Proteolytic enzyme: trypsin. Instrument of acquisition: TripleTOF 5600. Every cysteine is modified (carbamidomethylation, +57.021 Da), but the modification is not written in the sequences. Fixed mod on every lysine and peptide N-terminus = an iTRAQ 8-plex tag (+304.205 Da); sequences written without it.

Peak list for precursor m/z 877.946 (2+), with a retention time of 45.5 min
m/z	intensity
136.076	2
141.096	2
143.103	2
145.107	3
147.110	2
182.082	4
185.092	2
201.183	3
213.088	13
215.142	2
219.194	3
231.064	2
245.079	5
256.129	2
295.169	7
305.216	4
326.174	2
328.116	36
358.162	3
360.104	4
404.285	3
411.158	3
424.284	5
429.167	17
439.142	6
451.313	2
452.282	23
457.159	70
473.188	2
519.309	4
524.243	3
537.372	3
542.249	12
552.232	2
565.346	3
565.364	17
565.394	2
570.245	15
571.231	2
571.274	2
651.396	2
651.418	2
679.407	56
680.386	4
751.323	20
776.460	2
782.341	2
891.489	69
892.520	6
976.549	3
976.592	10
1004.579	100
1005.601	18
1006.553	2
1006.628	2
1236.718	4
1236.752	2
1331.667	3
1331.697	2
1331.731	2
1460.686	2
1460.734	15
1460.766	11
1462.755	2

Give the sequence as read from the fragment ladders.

In neutral form, the 2+ precursor at m/z 877.946 has a mass of 1753.877 Da.

Series: y; read from: C-terminus; start: water plus a proton (19.018):
y1 182.082: +163.064 = Y
y2 295.169: +113.087 = L/I
y(n) 751.323: +456.154 = a gap of unknown composition
Delta mass, final y ion to intact peptide (MH+): 1003.56 = a gap of unknown composition

b series from the N-terminal end, starting value H+ (1.007):
b1 452.282: +451.275 = F with the terminal +304.21
b2 565.364: +113.082 = L/I
b3 679.407: +114.043 = N
b4 776.460: +97.053 = P
b5 891.489: +115.029 = D
b6 1004.579: +113.090 = L/I
b(n) 1331.667: +327.088 = a gap of unknown composition
Final b -> MH+ less water: 405.21 = a gap of unknown composition

Joining the ladders at b 1331.667 and y 295.169: 129.06 = E

Partial sequence: FLNPDL<327.088>ELY. Leu and Ile weigh the same, so both are written L.

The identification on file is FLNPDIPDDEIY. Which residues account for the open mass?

Gap 327.088 -> PDD (327.107)
The whole peptide comes to 1753.872 Da, against 1753.877 measured.

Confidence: 99%
Assignments: 182.082 y1, 295.169 y2, 751.323 y6, 452.282 b1, 565.364 b2, 679.407 b3, 776.460 b4, 891.489 b5, 1004.579 b6, 1331.667 b9, 1460.734 b10, 424.284 a1, 537.372 a2, 651.418 a3, 185.092 PD-CO internal, 213.088 PD internal, 231.064 DD internal, 245.079 DE internal, 326.174 PDI internal, 328.116 PDD internal, 358.162 DEI internal, 360.104 DDE internal, 457.159 PDDE internal, 473.188 DDEI internal, 570.245 PDDEI internal, 136.076 Imm-Y, 305.216 tag ion